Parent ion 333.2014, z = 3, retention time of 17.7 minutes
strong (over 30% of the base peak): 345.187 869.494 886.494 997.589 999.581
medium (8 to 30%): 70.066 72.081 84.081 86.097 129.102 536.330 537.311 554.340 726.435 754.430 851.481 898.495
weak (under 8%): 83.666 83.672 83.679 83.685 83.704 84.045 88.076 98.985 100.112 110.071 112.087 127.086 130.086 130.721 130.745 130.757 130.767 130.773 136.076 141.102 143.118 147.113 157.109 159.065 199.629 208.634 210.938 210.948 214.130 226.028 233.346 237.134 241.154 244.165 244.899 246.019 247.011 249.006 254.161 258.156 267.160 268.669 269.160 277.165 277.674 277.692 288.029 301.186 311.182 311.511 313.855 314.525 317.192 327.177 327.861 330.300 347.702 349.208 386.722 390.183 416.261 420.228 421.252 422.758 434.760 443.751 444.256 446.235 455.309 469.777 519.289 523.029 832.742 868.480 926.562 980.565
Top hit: RTSVPRGPK 99%
PTMs: none
Elemental formula: C42H76N16O12
Monoisotopic mass: 996.5829 Da
Precursor error: -0.5 ppm
Intensity explained: 50%
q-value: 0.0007
Protein: Golgin subfamily A member 3 (GOLGA3, Q08378)
Residues: 214-222
Species: Homo sapiens
Annotation: 70.07 -> imm(P) | 72.08 -> imm(V) | 84.08 -> imm(K-NH3) | 112.09 -> imm(R-NH3) | 129.10 -> y1-H2O+ | 130.09 -> y1-NH3+ | 147.11 -> y1+ | 244.17 -> y2+ | 258.16 -> b2+ | 269.16 -> y5-NH3++ | 277.67 -> y5++ | 301.19 -> y3+ | 311.18 -> PRG internal | 317.19 -> a3+ | 327.18 -> b3-H2O+ | 345.19 -> b3+ | 349.21 -> b6++ | 416.26 -> a4+ | 421.25 -> y8++ | 444.26 -> b4+ | 537.31 -> y5-NH3+ | 554.34 -> y5+ | 726.44 -> a7+ | 754.43 -> b7+ | 851.48 -> b8+ | 997.59 -> precursor+

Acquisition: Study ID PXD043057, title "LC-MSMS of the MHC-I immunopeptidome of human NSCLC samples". The sample comes from Homo sapiens. Sample details: material: lung tumor tissue; clinical group: non-small cell lung carcinoma; extract: MHC class I immunoprecipitation (W6/32), eluted peptides. The peptides were measured without protease digestion. Note that the instrument was orbitrap.